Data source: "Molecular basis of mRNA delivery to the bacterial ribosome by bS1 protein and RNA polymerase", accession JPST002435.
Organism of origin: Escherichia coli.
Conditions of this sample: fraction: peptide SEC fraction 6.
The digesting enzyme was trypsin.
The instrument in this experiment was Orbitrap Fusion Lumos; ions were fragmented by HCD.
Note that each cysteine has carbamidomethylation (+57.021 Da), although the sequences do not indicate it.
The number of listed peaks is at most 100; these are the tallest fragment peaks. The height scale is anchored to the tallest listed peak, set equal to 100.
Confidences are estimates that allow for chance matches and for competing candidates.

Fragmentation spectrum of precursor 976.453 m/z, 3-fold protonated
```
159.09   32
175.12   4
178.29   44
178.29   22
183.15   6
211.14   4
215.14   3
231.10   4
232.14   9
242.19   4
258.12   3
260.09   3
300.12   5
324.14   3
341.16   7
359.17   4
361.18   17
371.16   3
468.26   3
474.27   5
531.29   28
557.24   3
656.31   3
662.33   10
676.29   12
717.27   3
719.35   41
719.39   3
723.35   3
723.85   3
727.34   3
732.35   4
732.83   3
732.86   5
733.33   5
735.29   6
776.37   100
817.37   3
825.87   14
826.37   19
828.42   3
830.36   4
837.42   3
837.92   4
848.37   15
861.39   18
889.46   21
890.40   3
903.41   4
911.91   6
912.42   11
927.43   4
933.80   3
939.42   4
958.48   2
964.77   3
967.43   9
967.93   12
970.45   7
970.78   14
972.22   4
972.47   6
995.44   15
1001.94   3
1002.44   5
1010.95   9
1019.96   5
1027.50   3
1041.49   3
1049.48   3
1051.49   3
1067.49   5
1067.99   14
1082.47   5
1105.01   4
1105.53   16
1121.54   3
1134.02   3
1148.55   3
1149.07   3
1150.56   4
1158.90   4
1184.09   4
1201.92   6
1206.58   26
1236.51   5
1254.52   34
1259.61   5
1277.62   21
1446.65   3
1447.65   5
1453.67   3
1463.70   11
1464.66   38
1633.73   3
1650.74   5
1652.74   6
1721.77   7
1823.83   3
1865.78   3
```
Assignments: none
Interpretation: unidentified
Neutral mass: 2926.337 Da